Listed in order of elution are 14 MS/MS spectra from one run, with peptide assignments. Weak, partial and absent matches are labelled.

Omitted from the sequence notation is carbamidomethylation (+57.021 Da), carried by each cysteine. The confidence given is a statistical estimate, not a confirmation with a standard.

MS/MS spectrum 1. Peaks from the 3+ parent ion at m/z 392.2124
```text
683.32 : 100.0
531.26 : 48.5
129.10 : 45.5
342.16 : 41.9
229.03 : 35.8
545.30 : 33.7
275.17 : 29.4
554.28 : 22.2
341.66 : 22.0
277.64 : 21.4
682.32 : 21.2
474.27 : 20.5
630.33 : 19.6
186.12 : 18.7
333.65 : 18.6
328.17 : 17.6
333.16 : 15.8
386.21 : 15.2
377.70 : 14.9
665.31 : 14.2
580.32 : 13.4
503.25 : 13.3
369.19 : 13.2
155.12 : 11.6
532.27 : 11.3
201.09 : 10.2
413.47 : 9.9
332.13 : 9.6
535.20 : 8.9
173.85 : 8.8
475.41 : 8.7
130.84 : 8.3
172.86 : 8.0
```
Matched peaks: 275.17 y3 | 332.13 int AME | 377.70 b8-H2O^2+ | 386.21 parent-H2O^3+ | 474.27 y5 | 531.26 b5 | 545.30 y6 | 630.33 b6
Rank 1: KAMEAVAAQGKA - 90%
Mods: none
Elemental formula: C49H87N15O16S
Stretches of unproven order: K1-A5, A8-Q9, G10-A12

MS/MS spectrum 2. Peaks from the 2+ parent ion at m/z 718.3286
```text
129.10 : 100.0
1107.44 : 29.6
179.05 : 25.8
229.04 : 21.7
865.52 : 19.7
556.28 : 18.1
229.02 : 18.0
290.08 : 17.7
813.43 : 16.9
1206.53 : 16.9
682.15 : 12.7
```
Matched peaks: 179.05 y1 | 290.08 y2-H2O | 556.28 b10-NH3^2+ | 813.43 b7 | 1107.44 y9 | 1206.53 y10
Rank 1: KTVFAEHISDEC - 90%
Mods: only the fixed ones
Elemental formula: C61H94N16O22S
Protein: Large ribosomal subunit protein uL3 (RPL3, P39023)
Taxon: Homo sapiens
Stretches of unproven order: K1-T2, F4-H7, I8-E11

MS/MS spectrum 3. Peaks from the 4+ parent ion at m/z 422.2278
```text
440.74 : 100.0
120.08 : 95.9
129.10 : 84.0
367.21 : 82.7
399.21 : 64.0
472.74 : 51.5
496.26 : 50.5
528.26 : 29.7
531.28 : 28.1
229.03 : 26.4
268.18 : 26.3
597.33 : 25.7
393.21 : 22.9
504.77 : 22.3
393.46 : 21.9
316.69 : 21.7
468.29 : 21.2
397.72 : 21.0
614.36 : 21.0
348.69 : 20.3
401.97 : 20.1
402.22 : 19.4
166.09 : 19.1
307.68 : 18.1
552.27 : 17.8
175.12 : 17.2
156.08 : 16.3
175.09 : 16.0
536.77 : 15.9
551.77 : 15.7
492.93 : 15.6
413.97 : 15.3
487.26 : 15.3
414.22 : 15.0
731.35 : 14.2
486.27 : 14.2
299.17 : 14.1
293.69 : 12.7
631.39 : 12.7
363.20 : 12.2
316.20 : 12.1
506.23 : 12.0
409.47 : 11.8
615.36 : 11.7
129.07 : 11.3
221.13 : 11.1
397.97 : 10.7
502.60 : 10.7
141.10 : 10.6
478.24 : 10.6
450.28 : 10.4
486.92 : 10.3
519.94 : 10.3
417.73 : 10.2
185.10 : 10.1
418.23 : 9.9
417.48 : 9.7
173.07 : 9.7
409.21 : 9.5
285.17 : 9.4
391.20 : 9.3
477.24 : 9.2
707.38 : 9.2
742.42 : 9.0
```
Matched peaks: 120.08 F immonium | 175.12 y1 | 268.18 b2-NH3 | 299.17 b5-NH3^2+ | 307.68 b5^2+ | 316.69 y5-CH4SO^2+ | 348.69 y5^2+ | 363.20 b6-NH3^2+ | 367.21 y6-CH4SO^2+ | 399.21 y6^2+ | 417.73 parent-H2O^4+ | 440.74 y7-CH4SO^2+ | 468.29 b4-NH3 | 472.74 y7^2+ | 486.27 int RISE | 487.26 b8-NH3^2+ | 504.77 y8-CH4SO^2+ | 519.94 y12^3+ | 528.26 y8-NH3^2+ | 536.77 y8^2+ | 597.33 b5-NH3 | 614.36 b5 | 742.42 b6
Rank 1: KRISEQFTAM[Oxidation]FRR - 99%
Mods: oxidation on M10
Elemental formula: C73H120N24O20S
Stretches of unproven order: R2-E5, A9-R12

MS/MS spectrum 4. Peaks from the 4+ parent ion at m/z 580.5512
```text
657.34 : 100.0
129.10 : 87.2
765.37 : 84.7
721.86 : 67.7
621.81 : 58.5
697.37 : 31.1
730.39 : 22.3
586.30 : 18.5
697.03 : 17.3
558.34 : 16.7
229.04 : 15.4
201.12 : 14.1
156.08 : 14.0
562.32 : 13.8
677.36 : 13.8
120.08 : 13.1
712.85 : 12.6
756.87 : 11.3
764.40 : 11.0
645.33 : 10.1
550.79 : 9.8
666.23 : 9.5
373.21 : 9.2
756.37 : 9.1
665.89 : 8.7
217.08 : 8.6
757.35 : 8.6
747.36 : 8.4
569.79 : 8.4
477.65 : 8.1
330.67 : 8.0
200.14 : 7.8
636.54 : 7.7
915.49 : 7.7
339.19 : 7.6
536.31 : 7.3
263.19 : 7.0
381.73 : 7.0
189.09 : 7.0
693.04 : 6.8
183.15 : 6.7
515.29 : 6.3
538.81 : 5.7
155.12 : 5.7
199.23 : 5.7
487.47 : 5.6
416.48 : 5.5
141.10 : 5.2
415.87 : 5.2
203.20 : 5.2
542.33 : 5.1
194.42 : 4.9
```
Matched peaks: 120.08 F immonium | 189.09 int SE-CO | 201.12 int LS | 217.08 int SE | 330.67 b6-NH3^2+ | 339.19 b6^2+ | 558.34 y5 | 586.30 y10^2+ | 621.81 y11^2+ | 657.34 y12^2+ | 677.36 b6 | 712.85 y13-H2O^2+ | 721.86 y13^2+ | 756.37 y14-H2O^2+ | 756.87 y14-NH3^2+ | 765.37 y14^2+
Rank 1: KSKFADLSEAANRNNDALRQA - 90%
Mods: none
Elemental formula: C96H159N33O34
Protein: Vimentin (VIM, P08670)
Taxon: Homo sapiens
Stretches of unproven order: K1-D6, N12-D16, A17-A21

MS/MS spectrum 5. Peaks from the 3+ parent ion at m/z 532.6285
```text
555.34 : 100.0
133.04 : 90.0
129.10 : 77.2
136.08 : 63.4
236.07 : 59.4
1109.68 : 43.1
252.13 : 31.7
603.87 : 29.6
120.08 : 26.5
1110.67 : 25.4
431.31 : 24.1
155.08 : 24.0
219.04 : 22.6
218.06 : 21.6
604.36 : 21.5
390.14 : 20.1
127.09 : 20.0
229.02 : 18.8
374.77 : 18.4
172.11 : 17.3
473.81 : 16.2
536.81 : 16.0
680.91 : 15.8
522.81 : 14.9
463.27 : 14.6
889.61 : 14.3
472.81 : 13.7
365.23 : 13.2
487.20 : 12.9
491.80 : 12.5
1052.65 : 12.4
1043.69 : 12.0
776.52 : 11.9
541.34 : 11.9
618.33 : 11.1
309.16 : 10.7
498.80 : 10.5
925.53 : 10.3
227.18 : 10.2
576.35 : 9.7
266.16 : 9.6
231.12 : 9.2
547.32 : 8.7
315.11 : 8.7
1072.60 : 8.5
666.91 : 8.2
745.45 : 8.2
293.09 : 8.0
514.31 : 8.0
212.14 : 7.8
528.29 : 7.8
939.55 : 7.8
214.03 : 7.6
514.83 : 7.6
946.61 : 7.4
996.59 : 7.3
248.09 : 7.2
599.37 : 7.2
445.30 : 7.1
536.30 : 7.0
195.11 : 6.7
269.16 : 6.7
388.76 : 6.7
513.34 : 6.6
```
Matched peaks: 133.04 C(cam) immonium | 136.08 Y immonium | 218.06 y2-H2O | 236.07 y2 | 252.13 int GPP | 266.16 b2 | 293.09 y3 | 315.11 int PGC | 365.23 b3 | 388.76 b7^2+ | 390.14 y4 | 445.30 b8^2+ | 487.20 y5 | 555.34 b10^2+ | 603.87 b11^2+ | 680.91 b13^2+ | 776.52 b7 | 889.61 b8 | 1052.65 b9 | 1109.68 b10
Rank 1: KHVKGILLYGPPGCG - 99%
Mods: only the fixed ones
Elemental formula: C73H118N20O18S
Protein: Vesicle-fusing ATPase (NSF, P46459)
Taxon: Homo sapiens
Stretches of unproven order: K1-H2, K4-L7, C14-G15

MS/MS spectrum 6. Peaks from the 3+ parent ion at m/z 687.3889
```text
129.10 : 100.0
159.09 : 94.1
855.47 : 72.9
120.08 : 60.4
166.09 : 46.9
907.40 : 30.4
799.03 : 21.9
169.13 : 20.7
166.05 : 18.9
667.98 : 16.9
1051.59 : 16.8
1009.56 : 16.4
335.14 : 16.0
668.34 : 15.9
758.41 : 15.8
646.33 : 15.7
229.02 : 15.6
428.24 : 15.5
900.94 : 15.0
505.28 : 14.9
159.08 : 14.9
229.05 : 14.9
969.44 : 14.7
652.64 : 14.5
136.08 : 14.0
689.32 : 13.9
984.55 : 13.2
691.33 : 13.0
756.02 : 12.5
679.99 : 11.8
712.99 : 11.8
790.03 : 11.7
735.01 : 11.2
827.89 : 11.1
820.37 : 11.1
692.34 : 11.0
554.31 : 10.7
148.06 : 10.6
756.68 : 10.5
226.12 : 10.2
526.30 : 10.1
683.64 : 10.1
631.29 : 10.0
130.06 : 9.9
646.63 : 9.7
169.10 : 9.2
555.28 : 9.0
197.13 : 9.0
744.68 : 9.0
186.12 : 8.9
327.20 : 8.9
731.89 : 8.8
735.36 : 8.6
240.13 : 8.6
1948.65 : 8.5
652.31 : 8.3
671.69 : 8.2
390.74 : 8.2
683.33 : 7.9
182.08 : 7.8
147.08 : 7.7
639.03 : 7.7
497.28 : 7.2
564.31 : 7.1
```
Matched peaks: 327.20 b3 | 428.24 y8^2+ | 505.28 b10^2+ | 526.30 y10^2+ | 758.41 y7 | 855.47 y8 | 1009.56 b10 | 1051.59 y10
Rank 1: KPTKPAASDLPVPAEGVRNI - 60%

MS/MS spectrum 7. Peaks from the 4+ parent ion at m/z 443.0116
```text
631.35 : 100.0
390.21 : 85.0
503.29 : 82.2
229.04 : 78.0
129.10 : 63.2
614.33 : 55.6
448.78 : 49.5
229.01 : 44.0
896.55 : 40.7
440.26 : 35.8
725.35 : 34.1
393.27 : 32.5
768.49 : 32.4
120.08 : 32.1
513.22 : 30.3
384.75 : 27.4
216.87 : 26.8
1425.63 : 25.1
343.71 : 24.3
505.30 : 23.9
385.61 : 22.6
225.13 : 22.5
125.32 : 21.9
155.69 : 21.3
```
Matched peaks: 384.75 b7^2+ | 390.21 y3 | 440.26 b8-NH3^2+ | 448.78 b8^2+ | 503.29 y4 | 614.33 y5-NH3 | 631.35 y5 | 768.49 b7 | 896.55 b8
Rank 1: KVKLADIQIEQLNRT - 90%
Mods: none
Elemental formula: C77H137N23O24
Protein: Prefoldin subunit 1 (PFDN1, O60925)
Taxon: Homo sapiens
Stretches of unproven order: K1-I7, I9-E10, N13-T15

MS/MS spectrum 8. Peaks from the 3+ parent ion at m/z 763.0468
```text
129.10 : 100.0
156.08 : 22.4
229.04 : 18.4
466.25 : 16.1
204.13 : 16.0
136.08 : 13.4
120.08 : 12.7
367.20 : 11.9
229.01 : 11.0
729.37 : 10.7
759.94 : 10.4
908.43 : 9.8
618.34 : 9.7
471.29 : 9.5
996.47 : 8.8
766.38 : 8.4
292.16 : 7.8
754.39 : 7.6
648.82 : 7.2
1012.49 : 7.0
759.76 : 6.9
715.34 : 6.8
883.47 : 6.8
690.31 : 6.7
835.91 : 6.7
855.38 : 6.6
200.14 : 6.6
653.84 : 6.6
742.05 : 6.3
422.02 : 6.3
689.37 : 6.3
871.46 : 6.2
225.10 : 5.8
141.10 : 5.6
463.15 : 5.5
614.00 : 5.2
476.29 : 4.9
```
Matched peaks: 120.08 F immonium | 136.08 Y immonium | 200.14 b2 | 204.13 y2 | 367.20 y3 | 471.29 b5 | 618.34 b6 | 729.37 y13^2+
Rank 1: KATAVM[Oxidation]PDGQFKDISLSDYKG - 90%
Mods: oxidation on M6
Elemental formula: C100H159N25O34S
Protein: Peroxiredoxin-1 (PRDX1, Q06830)
Taxon: Homo sapiens
Stretches of unproven order: K1-A2, T3-V5, P7-D8, G9-D18, K20-G21

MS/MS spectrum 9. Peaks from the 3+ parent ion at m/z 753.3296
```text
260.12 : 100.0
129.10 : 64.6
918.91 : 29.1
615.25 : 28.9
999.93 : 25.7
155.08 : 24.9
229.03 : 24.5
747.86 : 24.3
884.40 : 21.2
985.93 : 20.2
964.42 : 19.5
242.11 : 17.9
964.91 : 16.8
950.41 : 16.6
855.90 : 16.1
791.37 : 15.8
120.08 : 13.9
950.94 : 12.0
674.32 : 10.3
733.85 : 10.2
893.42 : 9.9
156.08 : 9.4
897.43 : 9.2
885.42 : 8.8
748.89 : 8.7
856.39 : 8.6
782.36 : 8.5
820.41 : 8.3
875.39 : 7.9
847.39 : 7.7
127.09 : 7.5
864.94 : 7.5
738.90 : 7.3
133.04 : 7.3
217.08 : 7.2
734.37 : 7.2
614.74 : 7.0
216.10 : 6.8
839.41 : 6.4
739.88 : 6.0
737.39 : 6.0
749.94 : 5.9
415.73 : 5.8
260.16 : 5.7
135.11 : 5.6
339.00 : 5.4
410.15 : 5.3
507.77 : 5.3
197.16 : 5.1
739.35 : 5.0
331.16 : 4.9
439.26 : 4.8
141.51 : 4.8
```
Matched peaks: 120.08 F immonium | 133.04 C(cam) immonium | 242.11 y3-H2O | 260.12 y3 | 331.16 y4 | 674.32 b10^2+ | 739.35 b11-NH3^2+ | 747.86 b11^2+ | 782.36 b12-H2O^2+ | 791.37 b12^2+ | 847.39 b13-NH3^2+ | 855.90 b13^2+ | 875.39 b14-H2O^2+ | 884.40 b14^2+ | 964.42 b15^2+ | 999.93 b16^2+
Rank 1: KINHCRFDEFFSEGCAPGS - 90%
Mods: only the fixed ones
Elemental formula: C97H140N28O31S2
Protein: Serotransferrin (TF, P02787)
Taxon: Homo sapiens
Stretches of unproven order: K1-F10, P17-S19

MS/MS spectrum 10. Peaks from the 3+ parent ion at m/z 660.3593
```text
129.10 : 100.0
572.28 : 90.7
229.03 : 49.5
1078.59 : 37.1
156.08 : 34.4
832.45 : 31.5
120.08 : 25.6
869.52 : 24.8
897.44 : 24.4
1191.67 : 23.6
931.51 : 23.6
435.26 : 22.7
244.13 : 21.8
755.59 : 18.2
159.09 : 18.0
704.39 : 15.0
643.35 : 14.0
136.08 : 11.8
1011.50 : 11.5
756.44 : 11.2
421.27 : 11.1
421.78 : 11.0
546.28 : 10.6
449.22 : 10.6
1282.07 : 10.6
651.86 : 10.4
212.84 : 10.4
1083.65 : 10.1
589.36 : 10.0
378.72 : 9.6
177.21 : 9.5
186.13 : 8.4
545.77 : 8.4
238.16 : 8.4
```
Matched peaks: 378.72 b7^2+ | 435.26 b8^2+ | 449.22 y8^2+ | 572.28 y5 | 643.35 b6 | 756.44 b7 | 869.52 b8 | 897.44 y8 | 1011.50 y9
Rank 1: KTRAADLLVNPLDPRNAD - 90%
Mods: none
Elemental formula: C84H143N27O28
Protein: SRSF protein kinase 2 (SRPK2, P78362)
Taxon: Homo sapiens
Stretches of unproven order: K1-D6, P11-D13, P14-D18

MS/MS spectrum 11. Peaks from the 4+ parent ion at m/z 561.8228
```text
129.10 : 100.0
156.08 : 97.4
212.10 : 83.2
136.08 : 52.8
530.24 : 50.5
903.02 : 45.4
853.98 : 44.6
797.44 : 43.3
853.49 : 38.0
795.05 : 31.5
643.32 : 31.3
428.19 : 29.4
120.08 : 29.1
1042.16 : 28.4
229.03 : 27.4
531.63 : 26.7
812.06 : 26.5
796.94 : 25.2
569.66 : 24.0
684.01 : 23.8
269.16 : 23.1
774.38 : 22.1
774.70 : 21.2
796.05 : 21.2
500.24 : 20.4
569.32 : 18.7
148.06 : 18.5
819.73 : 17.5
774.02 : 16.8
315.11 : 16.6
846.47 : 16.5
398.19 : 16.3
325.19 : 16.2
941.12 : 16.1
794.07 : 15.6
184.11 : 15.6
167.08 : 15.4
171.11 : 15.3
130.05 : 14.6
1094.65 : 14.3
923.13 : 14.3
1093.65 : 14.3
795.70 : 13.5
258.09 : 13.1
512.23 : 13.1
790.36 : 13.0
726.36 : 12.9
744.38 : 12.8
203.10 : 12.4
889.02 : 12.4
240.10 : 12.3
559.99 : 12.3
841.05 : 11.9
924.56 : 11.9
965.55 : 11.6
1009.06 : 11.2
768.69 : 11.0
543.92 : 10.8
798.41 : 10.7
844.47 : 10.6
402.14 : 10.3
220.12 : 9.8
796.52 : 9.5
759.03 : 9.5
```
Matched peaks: 325.19 y3-H2O | 531.63 b16^3+ | 569.32 b17^3+ | 569.66 b17^3+ iso1 | 796.94 b16^2+ | 797.44 b16^2+ iso1 | 844.47 b17-H2O^2+ | 853.49 b17^2+ | 903.02 b18^2+ | 965.55 b10 | 1009.06 y20^2+ | 1093.65 b11 | 1094.65 b11 iso1
Rank 1: KVSPRAASPAKPSSLDLVPNLP - 90%
Mods: none
Elemental formula: C100H170N28O30
Protein: Synaptopodin (SYNPO, Q8N3V7)
Taxon: Homo sapiens
Stretches of unproven order: K1-V2, S3-A10, P12-D16, P19-P22

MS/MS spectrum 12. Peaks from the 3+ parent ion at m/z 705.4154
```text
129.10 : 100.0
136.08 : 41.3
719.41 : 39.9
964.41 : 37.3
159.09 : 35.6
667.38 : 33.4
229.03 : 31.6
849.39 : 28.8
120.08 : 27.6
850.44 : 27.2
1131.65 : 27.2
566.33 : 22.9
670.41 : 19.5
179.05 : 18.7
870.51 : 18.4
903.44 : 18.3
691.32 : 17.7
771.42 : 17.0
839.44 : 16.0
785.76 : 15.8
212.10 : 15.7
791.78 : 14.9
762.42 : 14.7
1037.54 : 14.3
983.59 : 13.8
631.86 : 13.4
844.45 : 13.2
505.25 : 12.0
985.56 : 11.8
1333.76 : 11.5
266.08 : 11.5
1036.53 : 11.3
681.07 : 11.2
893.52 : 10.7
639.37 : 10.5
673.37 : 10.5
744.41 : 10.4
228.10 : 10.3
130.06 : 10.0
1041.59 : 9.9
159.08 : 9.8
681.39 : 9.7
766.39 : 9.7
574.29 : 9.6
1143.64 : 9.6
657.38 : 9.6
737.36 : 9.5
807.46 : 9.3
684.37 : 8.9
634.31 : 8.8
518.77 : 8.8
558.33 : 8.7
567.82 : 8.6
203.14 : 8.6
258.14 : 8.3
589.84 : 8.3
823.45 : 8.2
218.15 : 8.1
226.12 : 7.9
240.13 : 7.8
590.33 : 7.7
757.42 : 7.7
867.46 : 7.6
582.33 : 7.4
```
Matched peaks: 129.10 y1-H2O | 218.15 y2 | 566.33 y10^2+ | 657.38 b7 | 670.41 y6 | 762.42 b16-H2O^2+ | 771.42 b9 | 807.46 y7 | 870.51 b10 | 983.59 b11 | 1131.65 y10
Rank 1: KGVTIASGGVLPNIHPELLAK - 90%
Mods: none
Elemental formula: C96H164N26O27
Protein: Core histone macro-H2A.1 (MACROH2A1, O75367)
Taxon: Homo sapiens
Stretches of unproven order: K1-S7, P12-I14, P16-L19, A20-K21

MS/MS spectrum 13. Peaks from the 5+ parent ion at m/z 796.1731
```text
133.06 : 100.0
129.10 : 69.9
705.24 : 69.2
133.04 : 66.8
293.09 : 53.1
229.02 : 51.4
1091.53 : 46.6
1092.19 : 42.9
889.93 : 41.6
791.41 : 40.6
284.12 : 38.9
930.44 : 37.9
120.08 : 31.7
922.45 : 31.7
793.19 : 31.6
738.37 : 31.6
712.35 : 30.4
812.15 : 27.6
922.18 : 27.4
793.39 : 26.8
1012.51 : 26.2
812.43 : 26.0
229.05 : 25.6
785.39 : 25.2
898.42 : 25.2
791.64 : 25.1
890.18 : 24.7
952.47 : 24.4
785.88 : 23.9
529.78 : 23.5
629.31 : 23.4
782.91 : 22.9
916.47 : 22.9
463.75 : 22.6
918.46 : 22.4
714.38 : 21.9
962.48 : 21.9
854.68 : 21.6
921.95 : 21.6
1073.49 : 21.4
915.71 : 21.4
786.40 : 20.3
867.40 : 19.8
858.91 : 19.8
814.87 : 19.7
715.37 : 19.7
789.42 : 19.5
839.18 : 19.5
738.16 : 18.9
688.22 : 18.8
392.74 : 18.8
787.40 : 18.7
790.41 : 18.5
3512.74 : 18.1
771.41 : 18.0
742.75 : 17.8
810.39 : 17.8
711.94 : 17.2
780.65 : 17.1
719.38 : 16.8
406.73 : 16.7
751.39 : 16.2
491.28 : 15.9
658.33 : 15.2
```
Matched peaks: 120.08 F immonium | 133.04 C(cam) immonium | 133.06 y1 | 284.12 int PAD | 293.09 y2 | 406.73 b7^2+ | 463.75 b8^2+ | 629.31 b11^2+ | 688.22 y6-NH3 | 705.24 y6 | 714.38 b13^2+ | 751.39 b20^3+ | 1091.53 b28^3+
Rank 1: KERVEAVNMAEGIIHDTETKMEEFKDQLPADECN - 60%

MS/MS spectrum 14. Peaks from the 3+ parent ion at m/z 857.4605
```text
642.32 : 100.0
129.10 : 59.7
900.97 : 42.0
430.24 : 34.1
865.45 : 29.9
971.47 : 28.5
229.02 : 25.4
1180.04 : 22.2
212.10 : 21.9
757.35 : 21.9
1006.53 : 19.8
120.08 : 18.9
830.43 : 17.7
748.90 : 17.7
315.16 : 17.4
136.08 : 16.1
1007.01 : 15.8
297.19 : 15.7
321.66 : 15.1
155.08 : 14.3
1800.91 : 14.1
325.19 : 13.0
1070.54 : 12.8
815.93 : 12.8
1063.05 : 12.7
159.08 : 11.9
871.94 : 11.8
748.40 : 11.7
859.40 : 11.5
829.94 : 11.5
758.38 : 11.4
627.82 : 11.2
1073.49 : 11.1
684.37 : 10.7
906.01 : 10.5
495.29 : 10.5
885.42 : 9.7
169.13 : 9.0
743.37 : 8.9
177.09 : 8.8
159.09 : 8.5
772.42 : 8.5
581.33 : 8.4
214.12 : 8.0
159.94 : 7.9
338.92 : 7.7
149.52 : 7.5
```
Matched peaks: 120.08 F immonium | 136.08 Y immonium | 159.08 y2-H2O | 177.09 y2 | 212.10 int PGG | 315.16 y4-H2O | 325.19 int PGGL | 495.29 int PGGLIG | 627.82 b11^2+ | 684.37 b12^2+ | 748.40 b13^2+ | 748.90 b13^2+ iso1 | 829.94 b14^2+ | 865.45 b15^2+ | 900.97 b16^2+ | 1006.53 b19^2+ | 1007.01 y20-NH3^2+ | 1063.05 b20^2+ | 1800.91 b16
Rank 1: KIVSLFAEHNDLQYAAPGGLIGVGT - 90%
Mods: none
Elemental formula: C117H184N30O35
Stretches of unproven order: K1-D11, P17-G19, I21-V23, G24-T25

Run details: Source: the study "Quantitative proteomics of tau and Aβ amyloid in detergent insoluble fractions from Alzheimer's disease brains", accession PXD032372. Species sampled: Homo sapiens. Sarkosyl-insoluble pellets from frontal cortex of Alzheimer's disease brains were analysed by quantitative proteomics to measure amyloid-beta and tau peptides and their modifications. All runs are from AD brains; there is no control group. enzyme=Lys-N. Spectra were acquired by HCD fragmentation; the instrument was Orbitrap Eclipse.